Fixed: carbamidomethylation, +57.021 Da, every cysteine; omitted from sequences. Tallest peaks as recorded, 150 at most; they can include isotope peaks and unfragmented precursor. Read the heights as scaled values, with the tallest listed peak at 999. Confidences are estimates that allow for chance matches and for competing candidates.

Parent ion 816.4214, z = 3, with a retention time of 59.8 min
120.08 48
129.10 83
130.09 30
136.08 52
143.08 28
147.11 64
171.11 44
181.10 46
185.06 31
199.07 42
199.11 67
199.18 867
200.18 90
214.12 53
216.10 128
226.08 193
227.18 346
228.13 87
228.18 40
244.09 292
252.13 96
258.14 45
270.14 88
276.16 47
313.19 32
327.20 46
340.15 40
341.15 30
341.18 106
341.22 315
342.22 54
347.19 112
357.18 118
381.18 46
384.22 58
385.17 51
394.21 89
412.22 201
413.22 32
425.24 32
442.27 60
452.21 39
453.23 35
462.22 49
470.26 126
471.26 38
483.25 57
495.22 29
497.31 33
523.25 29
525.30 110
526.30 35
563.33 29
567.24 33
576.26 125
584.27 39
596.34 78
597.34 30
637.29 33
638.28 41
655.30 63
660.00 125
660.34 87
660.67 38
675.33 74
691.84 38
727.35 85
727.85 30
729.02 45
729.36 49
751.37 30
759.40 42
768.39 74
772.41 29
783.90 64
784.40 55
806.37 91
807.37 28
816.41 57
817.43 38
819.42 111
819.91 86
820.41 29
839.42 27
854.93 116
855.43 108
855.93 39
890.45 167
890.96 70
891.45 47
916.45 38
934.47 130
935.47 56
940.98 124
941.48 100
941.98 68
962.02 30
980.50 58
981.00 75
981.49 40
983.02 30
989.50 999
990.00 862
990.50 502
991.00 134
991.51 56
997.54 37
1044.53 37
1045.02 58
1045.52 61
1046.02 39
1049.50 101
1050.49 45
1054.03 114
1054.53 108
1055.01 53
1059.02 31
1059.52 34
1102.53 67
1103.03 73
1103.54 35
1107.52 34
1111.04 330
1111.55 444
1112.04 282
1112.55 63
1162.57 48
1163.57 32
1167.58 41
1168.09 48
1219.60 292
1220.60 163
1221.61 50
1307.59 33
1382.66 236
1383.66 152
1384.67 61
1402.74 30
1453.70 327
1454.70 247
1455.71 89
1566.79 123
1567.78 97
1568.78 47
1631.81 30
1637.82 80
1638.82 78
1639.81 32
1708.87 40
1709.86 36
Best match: IINEPTAAAIAYGLDKKGCAGGEK
Reliability: 0.90
Modifications: only the fixed ones; Chemical formula: C106H175N29O35S; Precursor error: -4.2 ppm; Backbone bonds with an ion: 18 of 23; Taxon: Homo sapiens; Precursor neutral mass: 2446.242 Da; Stretches of unproven order: K17-G22
Peak annotations:
  129.10 y1-H2O+
  130.09 y1-NH3+
  136.08 immonium Y
  143.08 AA internal
  147.11 y1+
  171.11 GL internal
  181.10 PT-H2O internal
  199.11 PT internal
  199.18 a2+
  200.18 a2+ iso1
  214.12 AAA internal
  216.10 NE-CO internal
  226.08 NE-H2O internal
  227.18 b2+
  228.13 IN internal
  228.18 b2+ iso1
  244.09 NE internal
  252.13 PTA-H2O internal
  258.14 y2-H2O+
  270.14 PTA internal
  276.16 y2+
  327.20 AAAI internal
  341.15 NEP internal
  341.18 PTAA internal
  341.22 b3+
  342.22 b3+ iso1
  357.18 INE internal
  412.22 PTAAA internal
  413.22 PTAAA internal iso1
  453.23 b4-NH3+
  470.26 b4+
  525.30 PTAAAI internal
  526.30 PTAAAI internal iso1
  691.84 y13++
  727.35 y14++
  727.85 y14++ iso1
  783.90 y15++
  784.40 y15++ iso1
  806.37 y8+
  807.37 y8+ iso1
  819.42 y16++
  819.91 y16++ iso1
  820.41 y16++ iso2
  854.93 y17++
  855.43 y17++ iso1
  855.93 y17++ iso2
  890.45 y18++
  890.96 y18++ iso1
  891.45 y18++ iso2
  916.45 y9-H2O+
  934.47 y9+
  935.47 y9+ iso1
  940.98 y19++
  941.48 y19++ iso1
  941.98 y19++ iso2
  980.50 y20-H2O++
  981.00 y20-H2O++ iso1
  989.50 y20++
  990.00 y20++ iso1
  990.50 y20++ iso2
  991.00 y20++ iso3
  1045.02 y21-H2O++
  1045.52 y21-H2O++ iso1
  1046.02 y21-H2O++ iso2
  1049.50 y10+
  1050.49 y10+ iso1
  1054.03 y21++
  1054.53 y21++ iso1
  1102.53 y22-NH3++
  1103.03 y22-NH3++ iso1
  1111.04 y22++
  1111.55 y22++ iso1
  1112.04 y22++ iso2
  1112.55 y22++ iso3
  1162.57 y11+
  1163.57 y11+ iso1
  1167.58 y23++
  1168.09 y23++ iso1
  1219.60 y12+
  1220.60 y12+ iso1
  1221.61 y12+ iso2
  1382.66 y13+
  1383.66 y13+ iso1
  1384.67 y13+ iso2
  1453.70 y14+
  1454.70 y14+ iso1
  1455.71 y14+ iso2
  1566.79 y15+
  1567.78 y15+ iso1
  1568.78 y15+ iso2
  1637.82 y16+
  1638.82 y16+ iso1
  1639.81 y16+ iso2
  1708.87 y17+
  1709.86 y17+ iso1

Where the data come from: This sample is of Homo sapiens origin. Digestion protease: trypsin. Fragmentation type: HCD.